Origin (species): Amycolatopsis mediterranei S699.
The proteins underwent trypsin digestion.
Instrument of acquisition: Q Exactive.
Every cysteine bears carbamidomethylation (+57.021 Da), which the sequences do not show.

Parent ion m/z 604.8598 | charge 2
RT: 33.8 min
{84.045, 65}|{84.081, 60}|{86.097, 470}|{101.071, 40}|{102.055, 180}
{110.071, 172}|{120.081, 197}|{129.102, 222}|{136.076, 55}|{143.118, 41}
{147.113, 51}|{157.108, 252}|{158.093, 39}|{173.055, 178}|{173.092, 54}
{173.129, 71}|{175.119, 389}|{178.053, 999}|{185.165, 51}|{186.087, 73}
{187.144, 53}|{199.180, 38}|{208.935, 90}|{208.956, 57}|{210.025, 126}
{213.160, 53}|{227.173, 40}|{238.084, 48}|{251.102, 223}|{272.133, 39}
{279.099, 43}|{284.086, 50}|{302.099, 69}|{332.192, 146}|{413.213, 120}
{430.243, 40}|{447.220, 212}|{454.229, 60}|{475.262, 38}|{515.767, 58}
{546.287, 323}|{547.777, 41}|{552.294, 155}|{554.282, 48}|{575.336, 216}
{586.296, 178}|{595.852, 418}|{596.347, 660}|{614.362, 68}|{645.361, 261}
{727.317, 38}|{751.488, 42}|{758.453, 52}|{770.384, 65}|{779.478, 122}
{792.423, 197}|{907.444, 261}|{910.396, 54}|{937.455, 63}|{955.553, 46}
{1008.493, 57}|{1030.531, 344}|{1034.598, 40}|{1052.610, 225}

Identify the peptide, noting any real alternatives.
RPVIEAIPTGR
Probability: 0.99

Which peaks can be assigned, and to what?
{"84.045": "Imm-E-H2O", "86.097": "Imm-L/I", "102.055": "Imm-E", "157.108": "y1-H2O", "158.093": "y1-NH3", "175.119": "y1", "413.213": "y4-NH3", "430.243": "y4", "595.852": "precursor-H2O++", "596.347": "precursor-NH3++", "614.362": "y6", "779.478": "b7", "955.553": "y9", "1034.598": "b10", "1052.610": "y10"}

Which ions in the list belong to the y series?
y1, y4, y6, y9 and y10.

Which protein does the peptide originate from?
Mannose-1-phosphate guanylyltransferase (RAM_05170, A0A9R0NS14), residues 185 to 195.